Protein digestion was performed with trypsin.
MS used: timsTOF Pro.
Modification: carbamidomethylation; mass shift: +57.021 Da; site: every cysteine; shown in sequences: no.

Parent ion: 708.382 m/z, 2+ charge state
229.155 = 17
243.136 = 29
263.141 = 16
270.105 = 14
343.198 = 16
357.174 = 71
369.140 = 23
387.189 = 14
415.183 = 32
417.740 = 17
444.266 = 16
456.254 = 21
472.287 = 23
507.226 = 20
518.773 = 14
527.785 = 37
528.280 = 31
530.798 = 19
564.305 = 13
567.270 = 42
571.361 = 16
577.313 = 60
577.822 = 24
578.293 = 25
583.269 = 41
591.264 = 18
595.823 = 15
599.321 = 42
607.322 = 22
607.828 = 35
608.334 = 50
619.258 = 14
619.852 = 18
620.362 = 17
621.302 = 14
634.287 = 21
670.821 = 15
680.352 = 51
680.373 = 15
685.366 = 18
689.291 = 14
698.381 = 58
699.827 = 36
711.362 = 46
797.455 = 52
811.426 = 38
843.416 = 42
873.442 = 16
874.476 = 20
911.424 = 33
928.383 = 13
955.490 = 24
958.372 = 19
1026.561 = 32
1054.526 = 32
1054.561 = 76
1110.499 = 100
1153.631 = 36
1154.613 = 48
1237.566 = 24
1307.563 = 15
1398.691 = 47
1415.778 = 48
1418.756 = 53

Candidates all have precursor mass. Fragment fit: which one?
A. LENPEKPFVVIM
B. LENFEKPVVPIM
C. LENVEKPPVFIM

The answer is A, LENPEKPFVVIM.

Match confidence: 99%
Annotation:
- 243.136: b2
- 263.141: y2
- 357.174: b3
- 518.773: b9-H2O^2+
- 527.785: b9^2+
- 577.313: b10^2+
- 583.269: b5
- 599.321: PEKPF internal
- 698.381: PEKPFV internal
- 711.362: b6
- 955.490: b8
- 1026.561: a9
- 1054.561: b9
- 1153.631: b10